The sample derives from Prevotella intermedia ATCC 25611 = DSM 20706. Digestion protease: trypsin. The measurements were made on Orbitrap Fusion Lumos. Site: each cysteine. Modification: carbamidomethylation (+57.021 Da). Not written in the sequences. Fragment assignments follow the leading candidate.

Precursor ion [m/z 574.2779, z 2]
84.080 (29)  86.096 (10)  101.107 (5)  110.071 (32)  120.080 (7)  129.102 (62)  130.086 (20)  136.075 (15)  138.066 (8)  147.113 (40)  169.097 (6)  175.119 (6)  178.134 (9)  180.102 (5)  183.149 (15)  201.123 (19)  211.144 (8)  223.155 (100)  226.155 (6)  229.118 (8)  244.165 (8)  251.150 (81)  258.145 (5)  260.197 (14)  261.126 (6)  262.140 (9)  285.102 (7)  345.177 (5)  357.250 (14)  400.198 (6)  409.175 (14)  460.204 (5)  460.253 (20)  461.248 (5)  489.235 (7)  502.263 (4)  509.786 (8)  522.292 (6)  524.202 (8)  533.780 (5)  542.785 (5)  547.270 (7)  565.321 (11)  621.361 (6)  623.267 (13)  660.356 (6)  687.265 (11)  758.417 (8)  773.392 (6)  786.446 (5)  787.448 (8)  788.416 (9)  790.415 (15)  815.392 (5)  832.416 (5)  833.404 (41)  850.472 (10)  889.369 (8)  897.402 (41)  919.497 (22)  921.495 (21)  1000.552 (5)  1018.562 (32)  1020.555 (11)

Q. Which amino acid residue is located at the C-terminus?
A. Lysine (K)

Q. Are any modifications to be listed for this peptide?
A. Yep: deamidation on N6 and oxidation on M7.

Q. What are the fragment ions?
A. 84.08: Imm-K-NH3 | 86.10: Imm-L/I | 101.11: Imm-K | 110.07: Imm-H | 129.10: y1-H2O | 130.09: y1-NH3 | 136.08: Imm-Y | 147.11: y1 | 223.16: a2 | 251.15: b2 | 262.14: y2 | 345.18: y3-CH4SO | 409.18: y3 | 460.20: y4-CH4SO | 489.24: internal PIYN(+0.98) | 524.20: y4 | 623.27: y5-CH4SO | 687.27: y5 | 833.40: y7-CH4SO | 897.40: y7

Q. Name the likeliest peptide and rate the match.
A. HLPIYN(+0.98)M(+15.99)DK
Posterior probability: 99%
Other contenders: none in contention

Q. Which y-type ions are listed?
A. y1, y2, y3, y4, y5 and y7.

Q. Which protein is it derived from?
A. DUF4595 domain-containing protein (CTM59_12480, A0A2M8TI63), residues 235 to 243 (not unique: other genes encoding it, 12).

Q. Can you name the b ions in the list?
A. b2.

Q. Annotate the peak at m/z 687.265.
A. m/z 687.265 = y5; the last 5 residues (YNMDK), charge 1+.